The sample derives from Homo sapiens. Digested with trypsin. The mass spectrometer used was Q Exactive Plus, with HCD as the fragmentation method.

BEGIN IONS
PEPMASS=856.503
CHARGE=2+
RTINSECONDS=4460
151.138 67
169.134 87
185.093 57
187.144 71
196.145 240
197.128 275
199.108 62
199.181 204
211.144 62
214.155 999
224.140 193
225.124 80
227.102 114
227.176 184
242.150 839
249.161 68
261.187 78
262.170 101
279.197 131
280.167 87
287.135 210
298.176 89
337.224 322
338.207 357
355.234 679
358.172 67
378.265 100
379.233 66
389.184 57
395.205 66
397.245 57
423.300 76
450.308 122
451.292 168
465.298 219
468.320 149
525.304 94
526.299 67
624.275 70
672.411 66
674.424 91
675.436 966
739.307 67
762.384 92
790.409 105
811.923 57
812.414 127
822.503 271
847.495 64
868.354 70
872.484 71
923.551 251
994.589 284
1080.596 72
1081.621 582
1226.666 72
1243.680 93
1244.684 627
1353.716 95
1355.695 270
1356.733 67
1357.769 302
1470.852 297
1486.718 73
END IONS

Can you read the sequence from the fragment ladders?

Precursor: m/z 856.503; charge: 2+; neutral mass: 1710.991 Da.

In the y series, reading runs from the C-terminus and begins at water plus a proton (19.018):
y1 151.138: +132.120 = K(+4.03)
y2 279.197: +128.059 = Q
y3 378.265: +99.068 = V
y4 465.298: +87.033 = S
y6 675.436: +210.138 = possibly L/I + P
y7 822.503: +147.067 = F
y8 923.551: +101.048 = T
y9 994.589: +71.038 = A
y10 1081.621: +87.032 = S
y11 1244.684: +163.063 = Y
y12 1357.769: +113.085 = L/I
y13 1470.852: +113.083 = L/I
The gap from the last y ion to the whole peptide (MH+) is 241.15, which corresponds to possibly L/I + Q

We read the b series from the N-terminus, starting from a proton (1.007):
b2 242.150: +241.143 = possibly L/I + Q
b3 355.234: +113.084 = L/I
b4 468.320: +113.086 = L/I

That gives [gap 241.143]LLYSATF[gap 210.138]SVQK[+4.0251]; these steps do not settle the rest. L is written for L/I.

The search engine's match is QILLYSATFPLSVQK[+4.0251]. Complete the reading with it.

241.143 = QI (calculated 241.143)
210.138 = PL (calculated 210.137)
The peptide's calculated mass is 1710.986 Da.

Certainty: almost certain
Interpreted peaks:
mz,ion
151.14,y1
279.20,y2
378.27,y3
465.30,y4
675.44,y6
822.50,y7
923.55,y8
994.59,y9
1081.62,y10
1244.68,y11
1357.77,y12
1470.85,y13
242.15,b2
355.23,b3
468.32,b4
261.19,y2-H2O
262.17,y2-NH3
1226.67,y11-H2O
224.14,b2-H2O
225.12,b2-NH3
337.22,b3-H2O
338.21,b3-NH3
450.31,b4-H2O
451.29,b4-NH3
872.48,b8-H2O
214.16,a2
847.50,parent-H2O²⁺
199.18,internal IL-CO
211.14,internal PL
227.18,internal IL
280.17,internal PLS-H2O
298.18,internal PLS
397.25,internal PLSV
525.30,internal PLSVQ